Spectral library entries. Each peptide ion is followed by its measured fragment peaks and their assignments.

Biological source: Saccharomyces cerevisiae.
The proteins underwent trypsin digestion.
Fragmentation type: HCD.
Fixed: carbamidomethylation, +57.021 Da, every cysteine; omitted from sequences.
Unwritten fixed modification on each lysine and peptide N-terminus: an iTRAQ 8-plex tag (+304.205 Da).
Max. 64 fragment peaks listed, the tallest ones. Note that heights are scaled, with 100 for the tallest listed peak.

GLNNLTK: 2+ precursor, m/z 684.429
1212.731 ... 12; 1211.726 ... 9; 1210.723 ... 9; 1209.723 ... 4;
1207.710 ... 11; 1206.713 ... 6; 1195.705 ... 5; 1193.699 ... 4;
1190.689 ... 3; 1189.688 ... 3; 1172.669 ... 2; 1138.685 ... 3;
1063.642 ... 4; 1006.616 ... 2 [y6]; 935.545 ... 3; 917.537 ... 8 [b6];
899.524 ... 2 [b6-H2O]; 893.536 ... 5 [y5]; 816.490 ... 18 [b5]; 788.494 ... 16 [a5];
779.495 ... 7 [y4]; 771.467 ... 4; 704.390 ... 2; 703.406 ... 42 [b4];
702.408 ... 3; 686.380 ... 2 [b4-NH3]; 675.411 ... 11 [a4]; 665.452 ... 11 [y3];
658.384 ... 3; 589.362 ... 20 [b3]; 561.368 ... 6 [a3]; 552.367 ... 26 [y2];
534.358 ... 3 [y2-H2O]; 492.346 ... 3; 475.320 ... 17 [b2]; 451.320 ... 21 [y1];
447.325 ... 14 [a2]; 388.288 ... 8; 362.236 ... 31 [b1]; 361.233 ... 2;
342.177 ... 4; 334.241 ... 4 [a1]; 323.204 ... 2; 305.214 ... 19 [intact tag];
233.180 ... 11; 232.177 ... 5; 230.170 ... 26; 229.093 ... 4;
228.134 ... 2; 200.139 ... 2; 178.166 ... 2; 173.469 ... 11;
173.149 ... 2; 132.148 ... 100; 132.141 ... 97; 130.135 ... 96;
129.138 ... 100; 129.131 ... 92; 129.128 ... 2; 128.134 ... 96;
128.128 ... 91; 127.131 ... 86; 127.125 ... 78; 126.128 ... 80
Confidence: secure, 99%

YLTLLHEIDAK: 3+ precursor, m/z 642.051
1016.567 ... 7 [y6]; 908.577 ... 47 [b5]; 907.577 ... 3; 880.582 ... 8 [a5];
879.511 ... 16 [y5]; 861.500 ... 3 [y5-H2O]; 795.493 ... 97 [b4]; 794.491 ... 8;
777.483 ... 27 [b4-H2O]; 767.499 ... 17 [a4]; 750.467 ... 22 [y4]; 723.475 ... 3;
708.931 ... 2; 707.406 ... 3; 682.409 ... 100 [b3]; 681.408 ... 8;
679.339 ... 2; 664.398 ... 46 [b3-H2O]; 663.396 ... 4 [y9-H2O++]; 654.414 ... 6 [a3];
638.419 ... 4; 637.383 ... 28 [y3]; 587.844 ... 5 [b7++]; 581.361 ... 45 [b2];
580.358 ... 5; 566.256 ... 5; 553.367 ... 7 [a2]; 523.321 ... 4 [b6++];
522.357 ... 35 [y2]; 521.354 ... 3; 508.787 ... 4 [y6++]; 495.219 ... 6 [HEID internal];
493.276 ... 3 [LLHE internal]; 468.277 ... 55 [b1]; 467.274 ... 5; 459.199 ... 3;
451.320 ... 23 [y1]; 440.282 ... 17 [a1]; 389.245 ... 4; 388.288 ... 5;
380.193 ... 11 [LHE internal]; 378.202 ... 2; 362.182 ... 11 [LHE-H2O internal]; 332.703 ... 6;
310.212 ... 3; 305.214 ... 14 [intact tag]; 304.211 ... 2; 295.102 ... 2;
293.468 ... 2; 267.108 ... 30 [HE internal]; 251.150 ... 14 [LH internal]; 249.098 ... 12 [HE-H2O internal];
239.114 ... 15 [HE-CO internal]; 234.123 ... 4; 233.180 ... 6; 230.170 ... 15;
221.103 ... 4; 215.139 ... 4 [LT internal]; 197.128 ... 5 [LT-H2O internal]; 194.092 ... 4;
176.081 ... 3; 173.470 ... 37; 166.061 ... 4; 161.717 ... 2
Confidence: secure, 99%

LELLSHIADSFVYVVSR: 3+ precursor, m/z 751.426
1661.654 ... 10; 1255.669 ... 24 [y11]; 1142.582 ... 52 [y10]; 1071.545 ... 14 [y9];
977.140 ... 9; 956.519 ... 61 [y8]; 938.509 ... 10 [y8-H2O]; 919.596 ... 15;
903.734 ... 9; 860.540 ... 40 [b5]; 842.531 ... 44 [b5-H2O]; 820.524 ... 33;
811.503 ... 11; 808.461 ... 11; 782.771 ... 10; 773.509 ... 32 [b4];
722.418 ... 11 [y6]; 673.456 ... 63; 660.425 ... 78 [b3]; 653.830 ... 10;
632.430 ... 16 [a3]; 623.351 ... 14 [y5]; 560.372 ... 60; 547.341 ... 95 [b2];
537.447 ... 10; 520.238 ... 10; 498.238 ... 11; 497.241 ... 10 [SFVY internal];
489.336 ... 28; 459.757 ... 9; 451.319 ... 20; 418.299 ... 30 [b1];
403.159 ... 9; 388.275 ... 11; 387.224 ... 24; 376.251 ... 17;
361.218 ... 12 [y3]; 350.323 ... 10; 338.182 ... 13 [LSH internal]; 334.177 ... 14 [SFV internal];
320.950 ... 10; 315.814 ... 10; 305.214 ... 20 [intact tag]; 304.231 ... 10;
298.176 ... 10; 280.165 ... 18; 263.138 ... 12; 257.680 ... 9;
230.170 ... 14; 225.098 ... 17; 223.155 ... 12; 203.139 ... 13;
201.123 ... 9; 198.152 ... 9; 198.128 ... 9; 197.103 ... 14;
185.092 ... 23; 184.939 ... 10; 175.119 ... 28 [y1]; 173.473 ... 100;
173.466 ... 56; 167.081 ... 17; 158.915 ... 10; 157.097 ... 11
Confidence: secure, 99%

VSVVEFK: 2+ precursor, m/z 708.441
1284.890 ... 3; 1260.754 ... 6; 1258.749 ... 4; 1255.737 ... 6;
1254.740 ... 5; 1186.698 ... 4; 1012.599 ... 7 [y6]; 965.563 ... 3 [b6];
925.569 ... 3 [y5]; 826.499 ... 8 [y4]; 818.495 ... 13 [b5]; 727.432 ... 11 [y3];
726.431 ... 2; 689.452 ... 18 [b4]; 661.457 ... 2 [a4]; 643.383 ... 2;
598.388 ... 18 [y2]; 590.384 ... 23 [b3]; 589.380 ... 3; 580.428 ... 2;
580.380 ... 2 [y2-H2O]; 572.374 ... 7 [b3-H2O]; 562.388 ... 11 [a3]; 544.377 ... 3;
491.315 ... 29 [b2]; 473.305 ... 5 [b2-H2O]; 451.320 ... 27 [y1]; 450.318 ... 3;
420.242 ... 4; 419.257 ... 2; 418.299 ... 3; 406.263 ... 4;
404.283 ... 35 [b1]; 403.280 ... 2; 392.247 ... 5; 388.289 ... 4;
376.288 ... 25 [a1]; 376.252 ... 4; 365.255 ... 2; 348.256 ... 3;
305.214 ... 33 [intact tag]; 286.176 ... 3; 248.194 ... 4; 233.180 ... 10;
232.177 ... 4; 230.170 ... 24; 198.602 ... 2; 175.119 ... 3;
173.473 ... 17; 173.467 ... 16; 173.150 ... 4; 136.076 ... 5;
133.145 ... 96; 132.148 ... 95; 132.142 ... 88; 130.141 ... 100;
129.138 ... 95; 128.140 ... 2; 128.128 ... 94; 127.136 ... 2;
127.131 ... 87; 127.125 ... 70; 127.121 ... 3; 126.128 ... 73
Confidence: secure, 99%

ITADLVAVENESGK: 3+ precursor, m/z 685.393
988.599 ... 7 [b7]; 967.500 ... 2 [y6]; 950.478 ... 1 [y6-NH3]; 917.562 ... 12 [b6];
889.567 ... 2 [a6]; 838.459 ... 4 [y5]; 821.432 ... 1 [y5-NH3]; 818.494 ... 61 [b5];
817.493 ... 2; 806.441 ... 3; 805.437 ... 2; 790.499 ... 5 [a5];
760.379 ... 2; 734.400 ... 4; 724.416 ... 4 [y4]; 705.410 ... 100 [b4];
704.408 ... 3; 691.394 ... 3; 665.452 ... 2; 638.347 ... 1;
606.342 ... 2; 595.373 ... 17 [y3]; 590.383 ... 6 [b3]; 552.368 ... 4;
535.305 ... 2; 519.346 ... 8 [b2]; 508.341 ... 15 [y2]; 501.335 ... 2 [b2-H2O];
475.320 ... 1; 459.285 ... 2; 451.320 ... 11 [y1]; 434.257 ... 2;
419.257 ... 3; 418.298 ... 17 [b1]; 409.750 ... 3; 390.303 ... 5 [a1];
388.287 ... 3; 373.135 ... 1 [ENE internal]; 353.209 ... 3; 338.098 ... 1;
313.129 ... 1; 305.214 ... 8 [intact tag]; 288.119 ... 3 [TAD internal]; 286.690 ... 2;
244.092 ... 4 [EN internal]; 233.180 ... 3; 232.177 ... 1; 230.170 ... 6;
229.118 ... 3 [DL internal]; 227.066 ... 1; 226.082 ... 5 [EN-H2O internal]; 216.098 ... 1 [EN-CO internal];
209.056 ... 1; 201.123 ... 2 [DL-CO internal]; 199.071 ... 1; 185.056 ... 1;
181.061 ... 2; 173.472 ... 7; 173.466 ... 1; 171.113 ... 3 [VA internal];
159.091 ... 2
Confidence: secure, 99%